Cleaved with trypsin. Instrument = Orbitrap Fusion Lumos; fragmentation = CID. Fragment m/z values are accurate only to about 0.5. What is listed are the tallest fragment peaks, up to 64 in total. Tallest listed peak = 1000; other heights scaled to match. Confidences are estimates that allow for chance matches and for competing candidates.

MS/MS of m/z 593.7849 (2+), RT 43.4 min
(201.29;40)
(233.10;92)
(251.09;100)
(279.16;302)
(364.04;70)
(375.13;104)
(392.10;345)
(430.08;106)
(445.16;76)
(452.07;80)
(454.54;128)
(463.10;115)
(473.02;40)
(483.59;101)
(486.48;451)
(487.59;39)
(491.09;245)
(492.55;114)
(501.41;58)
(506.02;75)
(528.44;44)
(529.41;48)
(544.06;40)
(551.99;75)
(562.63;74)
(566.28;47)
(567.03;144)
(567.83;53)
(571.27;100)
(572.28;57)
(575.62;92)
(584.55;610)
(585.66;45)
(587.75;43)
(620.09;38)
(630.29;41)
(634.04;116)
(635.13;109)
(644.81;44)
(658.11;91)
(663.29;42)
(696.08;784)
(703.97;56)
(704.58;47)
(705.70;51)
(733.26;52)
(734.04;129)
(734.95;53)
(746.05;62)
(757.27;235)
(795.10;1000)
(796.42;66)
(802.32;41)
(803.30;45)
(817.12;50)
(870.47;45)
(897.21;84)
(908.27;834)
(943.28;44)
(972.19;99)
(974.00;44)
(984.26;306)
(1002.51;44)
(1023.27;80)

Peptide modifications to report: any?
Negative.

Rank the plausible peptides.
1) YDIVEDGTFK, confident

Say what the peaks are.
251.09 (a2), 279.16 (b2), 364.04 (a3), 392.10 (b3), 452.07 (y4), 454.54 (y8(2+)), 463.10 (a4), 473.02 (b4-H2O), 491.09 (b4), 567.03 (y5), 584.55 (p-H2O(2+)), 620.09 (b5), 696.08 (y6), 795.10 (y7), 908.27 (y8), 1023.27 (y9)

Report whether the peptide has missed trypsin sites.
Missed sites: 0.

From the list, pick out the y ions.
y4, y5, y6, y7, y8 and y9.

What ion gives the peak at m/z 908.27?
m/z: 908.27 | Ion: y8 | Description: the last 8 residues (IVEDGTFK), charge 1+